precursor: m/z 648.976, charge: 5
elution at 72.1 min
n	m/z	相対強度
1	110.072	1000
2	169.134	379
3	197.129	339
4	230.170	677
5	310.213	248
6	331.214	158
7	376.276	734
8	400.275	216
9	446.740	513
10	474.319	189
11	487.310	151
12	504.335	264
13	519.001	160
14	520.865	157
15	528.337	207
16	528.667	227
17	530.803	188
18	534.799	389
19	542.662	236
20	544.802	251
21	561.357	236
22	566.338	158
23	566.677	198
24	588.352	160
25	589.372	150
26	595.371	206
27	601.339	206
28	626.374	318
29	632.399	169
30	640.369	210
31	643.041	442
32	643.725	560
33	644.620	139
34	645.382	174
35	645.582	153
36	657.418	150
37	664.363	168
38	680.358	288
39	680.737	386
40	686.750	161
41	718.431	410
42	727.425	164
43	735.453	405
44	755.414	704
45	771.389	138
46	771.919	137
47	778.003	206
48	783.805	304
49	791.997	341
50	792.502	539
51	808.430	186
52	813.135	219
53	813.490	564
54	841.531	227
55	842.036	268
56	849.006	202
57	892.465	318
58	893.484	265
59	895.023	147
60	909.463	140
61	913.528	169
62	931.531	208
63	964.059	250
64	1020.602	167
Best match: [+229.1629]-VAPEEHPVLLTEAPLNPK[+229.1629]AN[+0.9840]REK[+229.1629] (confidence 0.80); or [+229.1629]-VAPEEHPVLLTEAPLN[+0.9840]PK[+229.1629]ANREK[+229.1629] (confidence 0.10)
The doubt is over which residue is modified.
Observed mass: 3239.844 Da
Assignments (best match): 110.072 = H immonium | 169.134 = int PV-CO | 197.129 = int PV | 230.170 = tag ion | 310.213 = int PVL | 331.214 = y3^2+ | 376.276 = y1 | 400.275 = b2 | 446.740 = b6^2+ | 487.310 = y2-H2O | 542.662 = y10^3+ | 544.802 = b8^2+ | 566.338 = y11^3+ | 566.677 = y11^3+ iso1 | 601.339 = b9^2+ | 626.374 = b4 | 643.041 = y13^3+ | 645.382 = p-H2O^5+ | 645.582 = p-NH3^5+ | 680.737 = y14^3+ | 718.431 = y15^3+ | 727.425 = a5 | 755.414 = b5 | 783.805 = y17^3+ | 813.490 = y10^2+ | 849.006 = y11^2+ | 892.465 = b6 | 913.528 = b15^2+ | 964.059 = y13^2+ | 1020.602 = y14^2+

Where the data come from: The sample analysed here came from Mus musculus. Sample conditions: material: bone marrow myeloid progenitor cells (Lineage- Sca1- Kit+); genotypes mixed: control (Elp3 floxed) and Elp3-deficient (Elp3 floxed vav-iCre), 3 each. Protein digestion was performed with trypsin. Instrument of acquisition: Q Exactive.